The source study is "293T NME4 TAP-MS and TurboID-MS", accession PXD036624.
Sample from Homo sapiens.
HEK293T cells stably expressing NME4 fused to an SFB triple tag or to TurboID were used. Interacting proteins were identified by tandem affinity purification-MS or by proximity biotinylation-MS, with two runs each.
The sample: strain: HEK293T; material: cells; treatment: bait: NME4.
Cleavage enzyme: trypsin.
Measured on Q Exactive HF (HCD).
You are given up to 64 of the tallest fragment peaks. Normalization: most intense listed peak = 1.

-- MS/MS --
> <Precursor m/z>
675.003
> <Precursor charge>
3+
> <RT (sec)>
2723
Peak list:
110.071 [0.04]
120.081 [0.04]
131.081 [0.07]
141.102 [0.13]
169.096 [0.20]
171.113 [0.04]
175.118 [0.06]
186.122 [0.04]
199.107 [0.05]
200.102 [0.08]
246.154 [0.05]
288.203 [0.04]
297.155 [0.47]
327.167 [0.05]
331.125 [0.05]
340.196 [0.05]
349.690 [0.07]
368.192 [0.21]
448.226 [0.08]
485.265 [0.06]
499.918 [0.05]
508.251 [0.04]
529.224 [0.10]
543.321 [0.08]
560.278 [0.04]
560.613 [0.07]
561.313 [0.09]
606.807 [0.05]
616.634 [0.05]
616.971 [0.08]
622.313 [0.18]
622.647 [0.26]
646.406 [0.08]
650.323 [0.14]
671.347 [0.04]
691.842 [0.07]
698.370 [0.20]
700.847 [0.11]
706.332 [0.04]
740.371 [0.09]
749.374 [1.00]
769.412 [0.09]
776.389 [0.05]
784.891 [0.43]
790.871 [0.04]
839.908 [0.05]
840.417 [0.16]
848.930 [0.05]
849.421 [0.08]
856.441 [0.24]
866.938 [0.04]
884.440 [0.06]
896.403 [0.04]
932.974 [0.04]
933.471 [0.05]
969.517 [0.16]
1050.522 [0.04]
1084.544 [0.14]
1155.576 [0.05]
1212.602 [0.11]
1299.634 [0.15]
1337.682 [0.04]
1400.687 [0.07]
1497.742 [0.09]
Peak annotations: 175.118 -> y1, 246.154 -> y2, 448.226 -> y3, 561.313 -> y4, 698.370 -> y5, 349.690 -> y5^2+, 769.412 -> y6, 856.441 -> y7, 969.517 -> y8, 485.265 -> y8^2+, 1084.544 -> y9, 1155.576 -> y10, 1212.602 -> y11, 606.807 -> y11^2+, 1299.634 -> y12, 650.323 -> y12^2+, 1400.687 -> y13, 700.847 -> y13^2+, 1497.742 -> y14, 749.374 -> y14^2+, 784.891 -> y15^2+, 848.930 -> y16^2+, 884.440 -> y17^2+, 932.974 -> y18^2+, 622.313 -> y18^3+, 327.167 -> b4, 691.842 -> y13-18^2+, 740.371 -> y14-18^2+, 776.389 -> y15-17^2+, 839.908 -> y16-18^2+, 840.417 -> y16-17^2+, 508.251 -> b6-18, 131.081 -> a2, 141.102 -> int AP-28, 169.096 -> int AP, 171.113 -> int PT-28, 199.107 -> int PT, 200.102 -> int AQ, 297.155 -> int PAQ, 331.125 -> int SGAD, 368.192 -> int APAQ, 529.224 -> int PTSGAD, 110.071 -> imm H, 622.647 -> y18^3+ isotope, 933.471 -> y18^2+ isotope
Likeliest peptide: SAPAQAPTSGADLSAHLW[Oxidation]AR
How sure: 90%
Modifications: oxidation on W18 | Theoretical neutral mass: 2021.9919 Da | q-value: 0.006